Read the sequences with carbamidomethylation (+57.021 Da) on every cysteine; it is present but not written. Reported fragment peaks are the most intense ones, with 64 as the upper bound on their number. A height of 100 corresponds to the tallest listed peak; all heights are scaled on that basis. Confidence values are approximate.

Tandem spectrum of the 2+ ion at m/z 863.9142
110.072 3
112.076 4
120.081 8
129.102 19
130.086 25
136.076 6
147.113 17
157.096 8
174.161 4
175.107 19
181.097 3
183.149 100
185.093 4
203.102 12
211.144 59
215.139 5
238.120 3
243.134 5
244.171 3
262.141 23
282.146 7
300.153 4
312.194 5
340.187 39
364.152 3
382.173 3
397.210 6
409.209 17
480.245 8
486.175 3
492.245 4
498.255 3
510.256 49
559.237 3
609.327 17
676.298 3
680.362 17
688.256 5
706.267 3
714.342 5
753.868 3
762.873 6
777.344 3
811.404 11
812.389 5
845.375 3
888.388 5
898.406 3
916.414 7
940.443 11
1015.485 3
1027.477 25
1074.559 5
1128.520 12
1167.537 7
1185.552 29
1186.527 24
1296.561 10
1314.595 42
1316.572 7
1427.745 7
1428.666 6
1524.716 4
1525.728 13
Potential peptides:
1. TTPLEGTSEMAVTFDK: 99%
Modified residues: none; Precursor error: +0.4 ppm; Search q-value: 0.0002; Species: Rattus norvegicus; Precursor neutral mass: 1725.814 Da; Stretches of unproven order: none
Peaks accounted for:
- imm. F, 120.081
- y1-H2O, 129.102
- y1-NH3, 130.086
- y1, 147.113
- a2, 175.107
- internal PL-CO, 183.149
- b2-H2O, 185.093
- b2, 203.102
- internal PL, 211.144
- internal LE-CO, 215.139
- internal LE, 243.134
- y2, 262.141
- b3-H2O, 282.146
- b3, 300.153
- internal TPL, 312.194
- internal PLE, 340.187
- internal TFD, 364.152
- internal PLEG, 397.210
- y3, 409.209
- y4-H2O, 492.245
- internal PLEGT, 498.255
- y4, 510.256
- y5, 609.327
- y6, 680.362
- y13 2+, 714.342
- y14-H2O 2+, 753.868
- y14 2+, 762.873
- y7, 811.404
- b9-H2O, 898.406
- b9, 916.414
- y8, 940.443
- y9, 1027.477
- y10, 1128.520
- y11-H2O, 1167.537
- y11, 1185.552
- y12-H2O, 1296.561
- y12, 1314.595
- y14, 1524.716

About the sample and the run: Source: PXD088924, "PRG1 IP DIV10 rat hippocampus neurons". This sample is of Rattus norvegicus origin. The sample: material: primary hippocampal neurons, immunoprecipitate; time: 10 days in vitro. Cleaved with trypsin. Instrument | Q Exactive HF-X. Peaks come from MaxQuant's processed lists, in which most multiply charged fragments are given as 1+.